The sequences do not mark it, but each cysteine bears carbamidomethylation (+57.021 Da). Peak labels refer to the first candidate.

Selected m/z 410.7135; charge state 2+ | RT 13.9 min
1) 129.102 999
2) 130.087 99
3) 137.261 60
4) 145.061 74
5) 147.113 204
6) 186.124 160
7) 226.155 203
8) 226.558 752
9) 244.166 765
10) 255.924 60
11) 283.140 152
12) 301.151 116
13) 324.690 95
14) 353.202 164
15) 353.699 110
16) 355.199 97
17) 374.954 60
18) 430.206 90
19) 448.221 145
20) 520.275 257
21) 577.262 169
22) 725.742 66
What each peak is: y_1-H2O (129.102), y_2 (244.166), y_4 (520.275), y_1 (147.113), y_2-H2O (226.155), b_5 (577.262), y_6^2+ (353.202), int GK (186.124), b_3-H2O (283.140), b_4 (448.221), b_3 (301.151), y_1-NH3 (130.087), y_3-H2O (355.199), y_5^2+ (324.690), b_4-H2O (430.206), a_2 (145.061)
Sequence: DGKFEPK
How sure: 0.99
Chemical formula: C37H57N9O12 | Theoretical neutral mass: 819.4127 Da | Error: -0.3 ppm | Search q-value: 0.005 | Organism: Fervidobacterium changbaicum | Order taken from the database: none

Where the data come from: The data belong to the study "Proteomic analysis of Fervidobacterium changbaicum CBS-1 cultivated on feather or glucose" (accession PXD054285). The sample derives from Fervidobacterium changbaicum. Conditions of this sample: strain: CBS-1; genome: CP026721. Proteolysis: trypsin. The instrument in this experiment was Orbitrap Exploris 480.